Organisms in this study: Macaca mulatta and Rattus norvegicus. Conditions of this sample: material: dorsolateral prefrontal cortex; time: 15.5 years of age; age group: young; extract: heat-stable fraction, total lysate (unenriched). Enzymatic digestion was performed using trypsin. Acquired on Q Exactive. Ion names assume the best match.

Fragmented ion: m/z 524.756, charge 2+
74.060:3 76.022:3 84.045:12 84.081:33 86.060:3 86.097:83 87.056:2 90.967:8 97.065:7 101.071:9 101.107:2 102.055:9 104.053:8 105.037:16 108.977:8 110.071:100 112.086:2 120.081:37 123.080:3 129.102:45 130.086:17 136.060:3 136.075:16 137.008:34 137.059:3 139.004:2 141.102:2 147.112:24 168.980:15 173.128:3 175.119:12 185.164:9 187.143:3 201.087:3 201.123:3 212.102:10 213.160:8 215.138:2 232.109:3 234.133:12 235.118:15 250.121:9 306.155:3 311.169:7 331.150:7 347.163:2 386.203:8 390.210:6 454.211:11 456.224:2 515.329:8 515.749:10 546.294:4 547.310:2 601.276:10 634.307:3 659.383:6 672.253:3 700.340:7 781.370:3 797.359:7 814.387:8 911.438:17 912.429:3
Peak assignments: immonium K-NH3 84.081; immonium N 87.056; immonium K 101.107; immonium H 110.071; immonium F 120.081; y(1)-H2O 129.102; y(1)-NH3 130.086; y(1) 147.112; y(2)-H2O 232.109; b(2) 235.118; y(2) 250.121; int. PNV 311.169; b(3)-H2O 331.150; y(4) 454.211; y(8)^2 456.224; precursor-H2O^2 515.749; y(5) 601.276; b(6)-H2O 634.307; y(6) 700.340; b(7)-H2O 781.370; y(7)-NH3 797.359; y(7) 814.387; y(8) 911.438
Sequences that fit: {"HPNVFGFCK": 0.99}
PTMs: none
Calculated monoisotopic mass: 1047.4960 Da
Cleavages seen: 7 of 8
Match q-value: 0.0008
Residues whose order the peaks leave open: G6-F7